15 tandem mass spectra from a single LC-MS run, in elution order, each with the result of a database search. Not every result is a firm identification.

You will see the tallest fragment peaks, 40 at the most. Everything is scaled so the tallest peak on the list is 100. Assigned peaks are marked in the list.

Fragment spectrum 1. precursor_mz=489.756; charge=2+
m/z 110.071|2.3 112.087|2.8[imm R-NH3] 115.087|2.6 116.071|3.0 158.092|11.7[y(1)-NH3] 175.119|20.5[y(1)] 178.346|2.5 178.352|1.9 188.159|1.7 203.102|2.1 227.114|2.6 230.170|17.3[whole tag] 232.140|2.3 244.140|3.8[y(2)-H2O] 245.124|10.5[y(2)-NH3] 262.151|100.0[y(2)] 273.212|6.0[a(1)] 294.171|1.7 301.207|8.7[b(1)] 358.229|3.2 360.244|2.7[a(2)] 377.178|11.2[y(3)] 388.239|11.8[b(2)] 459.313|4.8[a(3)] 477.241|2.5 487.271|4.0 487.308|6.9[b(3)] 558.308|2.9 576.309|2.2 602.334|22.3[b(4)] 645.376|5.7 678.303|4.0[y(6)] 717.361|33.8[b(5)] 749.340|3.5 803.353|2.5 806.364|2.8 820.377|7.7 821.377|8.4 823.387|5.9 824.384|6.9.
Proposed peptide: (tmt)-ASVDDSR
Certainty: 99%
Molecular formula: C36[13C]4H68N11[15N]O16 | Measured neutral mass: 977.497 Da

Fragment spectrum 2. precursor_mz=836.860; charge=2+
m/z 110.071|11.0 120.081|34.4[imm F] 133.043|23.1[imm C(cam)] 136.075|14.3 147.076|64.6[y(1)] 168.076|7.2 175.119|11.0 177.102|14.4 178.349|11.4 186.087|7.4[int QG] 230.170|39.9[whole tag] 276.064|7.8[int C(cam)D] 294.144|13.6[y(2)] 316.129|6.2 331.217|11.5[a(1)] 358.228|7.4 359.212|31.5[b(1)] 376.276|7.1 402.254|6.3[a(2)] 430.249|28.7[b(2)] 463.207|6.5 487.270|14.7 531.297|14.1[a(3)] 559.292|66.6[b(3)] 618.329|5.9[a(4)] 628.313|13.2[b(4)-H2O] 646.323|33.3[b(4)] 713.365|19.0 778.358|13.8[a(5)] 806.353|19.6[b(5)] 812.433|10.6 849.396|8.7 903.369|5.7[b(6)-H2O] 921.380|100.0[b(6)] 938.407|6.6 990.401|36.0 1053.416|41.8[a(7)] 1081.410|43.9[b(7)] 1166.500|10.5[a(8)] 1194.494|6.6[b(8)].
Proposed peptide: (tmt)-EAESC(cam)DC(cam)LQGFQ
Certainty: 99%
Molecular formula: C65[13C]4H106N17[15N]O26S2 | Measured neutral mass: 1671.705 Da

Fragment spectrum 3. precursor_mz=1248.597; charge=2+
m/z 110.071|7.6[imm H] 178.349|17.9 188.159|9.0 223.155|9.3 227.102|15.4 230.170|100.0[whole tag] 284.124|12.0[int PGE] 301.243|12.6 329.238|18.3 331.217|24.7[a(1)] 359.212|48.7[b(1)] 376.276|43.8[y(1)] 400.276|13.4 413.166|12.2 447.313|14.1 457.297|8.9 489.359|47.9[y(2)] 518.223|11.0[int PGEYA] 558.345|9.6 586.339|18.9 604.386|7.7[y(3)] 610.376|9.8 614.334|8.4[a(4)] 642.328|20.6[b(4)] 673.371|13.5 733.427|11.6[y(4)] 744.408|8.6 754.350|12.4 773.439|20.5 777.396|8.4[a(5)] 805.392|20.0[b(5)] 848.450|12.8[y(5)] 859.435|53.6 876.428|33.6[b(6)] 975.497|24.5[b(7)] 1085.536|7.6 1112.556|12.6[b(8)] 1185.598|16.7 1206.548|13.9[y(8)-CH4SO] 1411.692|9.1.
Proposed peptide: (tmt)-EPGEYAVHIM(ox)C(cam)DDEDIK(tmt) picked at isotope +1
Certainty: 99%
Molecular formula: C101[13C]8H169N23[15N]2O37S2 | Measured neutral mass: 2495.179 Da (M+1 peak)

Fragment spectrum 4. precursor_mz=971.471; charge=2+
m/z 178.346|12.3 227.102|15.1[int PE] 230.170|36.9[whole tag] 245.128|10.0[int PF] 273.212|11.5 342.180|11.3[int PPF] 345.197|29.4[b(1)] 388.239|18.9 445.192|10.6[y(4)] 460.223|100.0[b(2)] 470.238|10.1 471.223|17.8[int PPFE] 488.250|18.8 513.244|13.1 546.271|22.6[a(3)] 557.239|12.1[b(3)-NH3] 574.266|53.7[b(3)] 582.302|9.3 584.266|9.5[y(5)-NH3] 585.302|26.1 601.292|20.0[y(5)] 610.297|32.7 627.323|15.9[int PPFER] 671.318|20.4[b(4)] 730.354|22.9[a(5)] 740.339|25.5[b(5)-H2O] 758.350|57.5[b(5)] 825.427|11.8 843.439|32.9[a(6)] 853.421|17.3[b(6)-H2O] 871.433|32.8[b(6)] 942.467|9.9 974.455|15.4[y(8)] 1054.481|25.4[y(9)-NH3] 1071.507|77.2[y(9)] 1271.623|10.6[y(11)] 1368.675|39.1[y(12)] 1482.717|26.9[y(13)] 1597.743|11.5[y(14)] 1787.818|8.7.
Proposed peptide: (tmt)-DDNPSLPPFERPEAE
Certainty: 99%
Molecular formula: C82[13C]4H129N20[15N]O30 | Measured neutral mass: 1940.927 Da

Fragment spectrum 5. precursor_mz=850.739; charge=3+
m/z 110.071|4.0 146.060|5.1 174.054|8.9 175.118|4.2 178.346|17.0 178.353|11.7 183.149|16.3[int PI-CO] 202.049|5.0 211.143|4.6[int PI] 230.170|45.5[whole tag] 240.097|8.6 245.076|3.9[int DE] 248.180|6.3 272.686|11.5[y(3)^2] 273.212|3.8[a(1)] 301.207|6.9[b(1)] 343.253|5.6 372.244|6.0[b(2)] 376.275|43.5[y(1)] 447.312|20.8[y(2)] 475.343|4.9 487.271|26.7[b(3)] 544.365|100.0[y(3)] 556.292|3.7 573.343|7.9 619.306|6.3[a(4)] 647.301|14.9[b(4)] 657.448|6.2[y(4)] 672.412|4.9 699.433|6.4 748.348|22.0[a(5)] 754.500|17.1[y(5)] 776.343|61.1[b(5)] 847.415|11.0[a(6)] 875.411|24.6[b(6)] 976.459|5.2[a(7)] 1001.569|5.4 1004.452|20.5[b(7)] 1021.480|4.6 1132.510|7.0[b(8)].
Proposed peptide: (tmt)-AADC(cam)EVEQW(diox)DSDEPIPAK(tmt)
Certainty: 80%
Measured neutral mass: 2549.195 Da

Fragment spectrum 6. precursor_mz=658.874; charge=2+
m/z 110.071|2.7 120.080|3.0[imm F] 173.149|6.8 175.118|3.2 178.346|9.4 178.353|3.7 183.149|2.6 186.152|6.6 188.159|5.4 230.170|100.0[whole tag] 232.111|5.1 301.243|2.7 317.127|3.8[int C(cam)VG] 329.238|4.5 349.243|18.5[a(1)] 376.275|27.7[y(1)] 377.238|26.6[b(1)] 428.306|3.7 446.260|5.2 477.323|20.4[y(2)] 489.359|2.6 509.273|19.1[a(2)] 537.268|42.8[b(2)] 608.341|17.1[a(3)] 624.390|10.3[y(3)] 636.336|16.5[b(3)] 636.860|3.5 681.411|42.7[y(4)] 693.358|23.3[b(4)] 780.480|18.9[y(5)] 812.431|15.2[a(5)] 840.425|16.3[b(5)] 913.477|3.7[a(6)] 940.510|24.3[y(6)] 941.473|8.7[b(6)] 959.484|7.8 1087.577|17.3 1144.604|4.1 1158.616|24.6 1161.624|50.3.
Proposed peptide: (tmt)-FC(cam)VGFTK(tmt)
Certainty: 99%
Molecular formula: C56[13C]8H99N11[15N]2O14S | Measured neutral mass: 1315.733 Da

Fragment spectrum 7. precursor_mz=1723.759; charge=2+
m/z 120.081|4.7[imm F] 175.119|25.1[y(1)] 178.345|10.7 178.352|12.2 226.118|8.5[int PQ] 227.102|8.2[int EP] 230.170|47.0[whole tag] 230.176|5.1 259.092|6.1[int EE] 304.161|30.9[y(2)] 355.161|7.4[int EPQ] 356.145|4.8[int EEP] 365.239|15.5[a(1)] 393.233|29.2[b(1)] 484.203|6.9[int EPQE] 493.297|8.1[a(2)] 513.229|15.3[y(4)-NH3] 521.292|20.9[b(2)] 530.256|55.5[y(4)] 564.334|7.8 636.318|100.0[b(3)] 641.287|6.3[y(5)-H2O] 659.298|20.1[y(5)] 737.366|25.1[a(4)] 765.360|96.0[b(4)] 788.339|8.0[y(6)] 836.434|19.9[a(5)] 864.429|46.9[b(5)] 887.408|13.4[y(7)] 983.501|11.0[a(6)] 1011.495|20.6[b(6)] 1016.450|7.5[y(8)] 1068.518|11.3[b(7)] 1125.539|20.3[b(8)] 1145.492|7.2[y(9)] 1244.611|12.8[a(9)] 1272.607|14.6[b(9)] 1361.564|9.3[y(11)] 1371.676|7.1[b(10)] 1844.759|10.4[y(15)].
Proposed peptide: (tmt)-YQDEVFGGFVTEPQEESEEEVEEPEER picked at isotope +1
Certainty: 95%
Molecular formula: C146[13C]4H218N33[15N]O59 | Measured neutral mass: 3445.503 Da (M+1 peak)

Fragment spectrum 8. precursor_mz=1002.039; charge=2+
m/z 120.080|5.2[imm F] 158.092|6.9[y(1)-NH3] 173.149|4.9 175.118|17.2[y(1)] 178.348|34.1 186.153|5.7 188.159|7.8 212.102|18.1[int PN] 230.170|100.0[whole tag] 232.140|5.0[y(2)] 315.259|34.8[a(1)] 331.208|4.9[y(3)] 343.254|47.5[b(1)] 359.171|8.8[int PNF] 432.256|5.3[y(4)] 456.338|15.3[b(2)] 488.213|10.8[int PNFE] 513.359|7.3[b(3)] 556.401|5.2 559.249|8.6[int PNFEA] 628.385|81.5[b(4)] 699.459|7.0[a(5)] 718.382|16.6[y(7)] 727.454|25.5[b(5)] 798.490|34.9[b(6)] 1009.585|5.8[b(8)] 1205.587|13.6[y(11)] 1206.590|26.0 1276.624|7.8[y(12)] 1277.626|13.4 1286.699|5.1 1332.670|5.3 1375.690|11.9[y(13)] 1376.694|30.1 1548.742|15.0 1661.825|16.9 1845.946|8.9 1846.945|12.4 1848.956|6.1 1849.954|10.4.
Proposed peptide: (tmt)-LLGDVAPNFEANTTVGR
Certainty: 99%
Molecular formula: C85[13C]4H144N23[15N]O28 | Measured neutral mass: 2002.063 Da

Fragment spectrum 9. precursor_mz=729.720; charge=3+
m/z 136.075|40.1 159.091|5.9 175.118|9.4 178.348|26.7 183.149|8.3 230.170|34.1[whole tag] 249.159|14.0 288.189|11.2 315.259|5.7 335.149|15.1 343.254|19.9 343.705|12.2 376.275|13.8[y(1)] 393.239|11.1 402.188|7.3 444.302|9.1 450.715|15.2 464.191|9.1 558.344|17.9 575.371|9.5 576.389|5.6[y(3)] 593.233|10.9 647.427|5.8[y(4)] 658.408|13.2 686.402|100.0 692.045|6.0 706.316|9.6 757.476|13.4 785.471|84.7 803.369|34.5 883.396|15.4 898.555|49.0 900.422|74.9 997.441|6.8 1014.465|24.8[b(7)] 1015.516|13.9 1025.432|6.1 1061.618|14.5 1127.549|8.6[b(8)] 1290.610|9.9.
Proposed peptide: (tmt)-VSGVEC(cam)MIIANDATVK(tmt) + a sodium ion in place of a proton (+21.982 Da) (site open)
Certainty: 40%
Measured neutral mass: 2186.138 Da

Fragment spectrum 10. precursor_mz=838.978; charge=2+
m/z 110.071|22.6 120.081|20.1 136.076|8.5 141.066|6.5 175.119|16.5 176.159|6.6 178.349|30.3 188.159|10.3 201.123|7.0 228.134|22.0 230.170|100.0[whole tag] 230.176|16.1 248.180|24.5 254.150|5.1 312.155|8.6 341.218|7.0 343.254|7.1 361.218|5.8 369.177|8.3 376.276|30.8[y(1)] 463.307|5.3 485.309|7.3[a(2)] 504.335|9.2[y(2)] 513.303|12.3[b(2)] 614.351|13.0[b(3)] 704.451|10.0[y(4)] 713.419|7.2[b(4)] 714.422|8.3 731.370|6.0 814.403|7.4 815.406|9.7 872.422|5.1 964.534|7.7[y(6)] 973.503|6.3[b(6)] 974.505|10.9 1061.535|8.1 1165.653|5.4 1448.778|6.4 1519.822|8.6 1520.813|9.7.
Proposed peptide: (tmt)-PWTVMESLQK(tmt)
Certainty: 99%
Molecular formula: C71[13C]8H127N15[15N]2O20S | Measured neutral mass: 1675.941 Da

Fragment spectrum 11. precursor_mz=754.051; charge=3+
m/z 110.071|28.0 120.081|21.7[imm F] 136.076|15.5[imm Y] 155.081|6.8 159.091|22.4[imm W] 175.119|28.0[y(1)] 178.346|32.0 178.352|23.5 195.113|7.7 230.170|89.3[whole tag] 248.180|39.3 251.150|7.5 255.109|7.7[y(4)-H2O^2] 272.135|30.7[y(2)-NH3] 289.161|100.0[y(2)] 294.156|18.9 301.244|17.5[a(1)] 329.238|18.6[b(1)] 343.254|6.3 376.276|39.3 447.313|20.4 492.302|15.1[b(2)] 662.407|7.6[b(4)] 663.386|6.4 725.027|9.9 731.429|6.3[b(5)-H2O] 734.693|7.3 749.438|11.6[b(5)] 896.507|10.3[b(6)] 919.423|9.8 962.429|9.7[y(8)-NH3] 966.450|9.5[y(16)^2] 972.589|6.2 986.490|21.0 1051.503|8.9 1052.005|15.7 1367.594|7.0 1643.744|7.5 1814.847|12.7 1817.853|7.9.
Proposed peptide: (tmt)-VYIGSFWAQPLQNTDNR + a sodium ion in place of a proton (+21.982 Da) (site open)
Certainty: 40%
Measured neutral mass: 2259.131 Da

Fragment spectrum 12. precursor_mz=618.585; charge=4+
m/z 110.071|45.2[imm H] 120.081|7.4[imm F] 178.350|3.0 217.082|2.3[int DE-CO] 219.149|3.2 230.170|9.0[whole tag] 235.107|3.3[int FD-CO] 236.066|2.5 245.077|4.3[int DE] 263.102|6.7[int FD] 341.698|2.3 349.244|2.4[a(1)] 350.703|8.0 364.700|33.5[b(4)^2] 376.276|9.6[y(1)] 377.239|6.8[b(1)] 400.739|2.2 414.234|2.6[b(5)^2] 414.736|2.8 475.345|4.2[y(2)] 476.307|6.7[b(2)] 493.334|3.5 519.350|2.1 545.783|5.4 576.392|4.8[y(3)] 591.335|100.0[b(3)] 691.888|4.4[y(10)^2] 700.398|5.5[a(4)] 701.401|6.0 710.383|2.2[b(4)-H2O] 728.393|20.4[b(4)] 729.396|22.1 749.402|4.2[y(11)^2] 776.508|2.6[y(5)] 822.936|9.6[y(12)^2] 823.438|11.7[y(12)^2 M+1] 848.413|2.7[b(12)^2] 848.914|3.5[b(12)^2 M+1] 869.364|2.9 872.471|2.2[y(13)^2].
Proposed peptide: (tmt)-FVDHVFDEQVIDSLTVK(tmt) + a sodium ion in place of a proton (+21.982 Da) (site open)
Certainty: 90%
Measured neutral mass: 2470.311 Da

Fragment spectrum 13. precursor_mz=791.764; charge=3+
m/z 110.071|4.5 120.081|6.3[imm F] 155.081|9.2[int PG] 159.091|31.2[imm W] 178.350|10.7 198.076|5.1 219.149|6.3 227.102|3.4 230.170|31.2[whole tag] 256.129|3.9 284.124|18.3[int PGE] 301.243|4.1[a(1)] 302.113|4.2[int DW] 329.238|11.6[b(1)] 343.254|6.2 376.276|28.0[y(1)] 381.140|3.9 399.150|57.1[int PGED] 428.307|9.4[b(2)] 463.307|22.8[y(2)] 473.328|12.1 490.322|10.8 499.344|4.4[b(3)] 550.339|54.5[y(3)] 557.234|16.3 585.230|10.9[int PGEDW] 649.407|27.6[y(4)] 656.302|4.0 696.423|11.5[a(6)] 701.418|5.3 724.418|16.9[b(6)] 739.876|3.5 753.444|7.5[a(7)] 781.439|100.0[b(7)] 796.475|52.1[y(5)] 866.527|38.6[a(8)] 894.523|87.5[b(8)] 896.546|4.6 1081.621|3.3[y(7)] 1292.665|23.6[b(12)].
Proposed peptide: (tmt)-VVAD(-h2o)GAGLPGEDWVFVSSK(tmt)
Certainty: 85%
Molecular formula: C104[13C]8H171N23[15N]2O31 | Measured neutral mass: 2372.270 Da

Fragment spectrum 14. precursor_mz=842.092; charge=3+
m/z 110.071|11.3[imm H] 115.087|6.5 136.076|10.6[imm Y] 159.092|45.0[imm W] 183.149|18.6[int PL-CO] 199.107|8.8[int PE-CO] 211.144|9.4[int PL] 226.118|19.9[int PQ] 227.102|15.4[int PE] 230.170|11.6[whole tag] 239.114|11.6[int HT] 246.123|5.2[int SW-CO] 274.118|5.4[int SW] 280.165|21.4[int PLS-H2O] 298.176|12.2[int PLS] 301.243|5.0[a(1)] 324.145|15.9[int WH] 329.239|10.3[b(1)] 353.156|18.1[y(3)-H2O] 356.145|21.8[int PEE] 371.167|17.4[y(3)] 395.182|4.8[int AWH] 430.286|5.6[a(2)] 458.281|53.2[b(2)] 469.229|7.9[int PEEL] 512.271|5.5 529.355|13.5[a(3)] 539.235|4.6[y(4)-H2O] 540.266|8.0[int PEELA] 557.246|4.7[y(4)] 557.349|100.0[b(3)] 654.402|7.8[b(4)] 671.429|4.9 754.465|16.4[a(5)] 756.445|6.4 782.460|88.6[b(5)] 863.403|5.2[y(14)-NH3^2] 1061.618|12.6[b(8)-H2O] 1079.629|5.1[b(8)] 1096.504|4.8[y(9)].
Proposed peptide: (tmt)-VEVPQPLSWYPEELAWHTN
Certainty: 99%
Molecular formula: C116[13C]4H171N26[15N]O33 | Measured neutral mass: 2523.254 Da

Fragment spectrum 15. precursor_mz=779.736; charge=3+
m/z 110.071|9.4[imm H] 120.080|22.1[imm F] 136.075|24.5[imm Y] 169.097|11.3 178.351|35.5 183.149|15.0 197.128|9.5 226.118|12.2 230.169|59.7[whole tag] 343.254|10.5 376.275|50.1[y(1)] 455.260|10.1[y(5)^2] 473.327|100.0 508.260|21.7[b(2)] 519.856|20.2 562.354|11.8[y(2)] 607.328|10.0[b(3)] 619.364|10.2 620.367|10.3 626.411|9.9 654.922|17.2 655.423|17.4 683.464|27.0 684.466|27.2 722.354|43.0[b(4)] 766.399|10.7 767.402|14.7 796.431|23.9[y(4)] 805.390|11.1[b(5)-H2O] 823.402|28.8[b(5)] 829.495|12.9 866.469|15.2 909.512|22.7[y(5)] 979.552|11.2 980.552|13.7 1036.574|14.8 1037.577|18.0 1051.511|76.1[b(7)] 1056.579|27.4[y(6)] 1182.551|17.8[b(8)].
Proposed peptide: (tmt)-YDVDTLDMVFLD(-h2o)HWK(tmt)
Certainty: 90%
Molecular formula: C104[13C]8H163N21[15N]2O29S | Measured neutral mass: 2336.186 Da

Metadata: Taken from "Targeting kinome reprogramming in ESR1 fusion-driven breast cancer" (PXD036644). Species in the dataset: Homo sapiens and Mus musculus. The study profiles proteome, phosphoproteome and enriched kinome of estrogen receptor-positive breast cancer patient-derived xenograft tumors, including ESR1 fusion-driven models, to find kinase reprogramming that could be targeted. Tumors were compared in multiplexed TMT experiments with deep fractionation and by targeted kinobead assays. Cryo-pulverized tumors lysed in 8M urea, LysC/trypsin digested, TMT11 labelled, high-pH RP fractionated (96 to 25 fractions); Fe-NTA phosphopeptide enrichment; Easy-nLC 1200 with Orbitrap Fusion Lumos, HCD. The sample: material: patient-derived xenograft tumor; clinical group: ER-positive breast cancer; fraction: 05. Enzyme: trypsin. Which fragmentation method? HCD.